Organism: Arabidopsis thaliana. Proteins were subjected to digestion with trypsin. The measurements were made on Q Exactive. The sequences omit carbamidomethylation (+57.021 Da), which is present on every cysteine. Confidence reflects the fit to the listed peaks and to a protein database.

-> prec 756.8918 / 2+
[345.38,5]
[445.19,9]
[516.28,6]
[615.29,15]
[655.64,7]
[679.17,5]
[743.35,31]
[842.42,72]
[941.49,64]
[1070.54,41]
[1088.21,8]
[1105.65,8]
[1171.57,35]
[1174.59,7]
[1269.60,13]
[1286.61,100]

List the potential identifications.
1. LLDTEVVQYNYR, high

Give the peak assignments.
int. DTEV 445.19; y4 615.29; y5 743.35; y6 842.42; y7 941.49; y8 1070.54; y9 1171.57; y10 1286.61